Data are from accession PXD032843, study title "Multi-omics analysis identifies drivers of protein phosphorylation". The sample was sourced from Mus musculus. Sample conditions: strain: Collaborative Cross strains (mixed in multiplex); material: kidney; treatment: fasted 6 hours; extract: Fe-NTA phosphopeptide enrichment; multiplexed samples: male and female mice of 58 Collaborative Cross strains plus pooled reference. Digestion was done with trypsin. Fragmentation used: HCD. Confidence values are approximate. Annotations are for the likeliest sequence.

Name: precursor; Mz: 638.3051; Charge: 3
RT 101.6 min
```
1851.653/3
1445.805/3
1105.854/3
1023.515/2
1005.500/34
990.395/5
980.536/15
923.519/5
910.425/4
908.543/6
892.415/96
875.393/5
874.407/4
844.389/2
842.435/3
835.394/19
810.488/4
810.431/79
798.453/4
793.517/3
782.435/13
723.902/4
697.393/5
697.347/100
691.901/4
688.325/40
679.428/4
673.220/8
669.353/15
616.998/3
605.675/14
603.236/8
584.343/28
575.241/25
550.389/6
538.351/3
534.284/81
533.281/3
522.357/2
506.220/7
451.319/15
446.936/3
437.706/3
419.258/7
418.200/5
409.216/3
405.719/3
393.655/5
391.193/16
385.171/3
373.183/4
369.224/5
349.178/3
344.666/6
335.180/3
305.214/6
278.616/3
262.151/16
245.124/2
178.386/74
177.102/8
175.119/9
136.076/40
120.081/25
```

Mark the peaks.
120.081 is immonium F | 136.076 is immonium Y | 175.119 is y1 | 245.124 is y2-NH3 | 262.151 is y2 | 305.214 is whole tag | 344.666 is y6-H3PO4++ | 373.183 is y3-H2O | 391.193 is y3 | 393.655 is y6++ | 418.200 is y7-H3PO4++ | 419.258 is b1 | 506.220 is y4 | 534.284 is b2 | 575.241 is y5-H3PO4 | 669.353 is a3 | 673.220 is y5 | 688.325 is y6-H3PO4 | 697.347 is b3 | 782.435 is a4 | 810.431 is b4 | 835.394 is y7-H3PO4 | 892.415 is y8-H3PO4 | 923.519 is b5 | 980.536 is b6 | 990.395 is y8 | 1005.500 is y9-H3PO4

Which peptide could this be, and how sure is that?
(+304.21)-NDYLLGFLS(+79.97)DESR
P(correct): 99%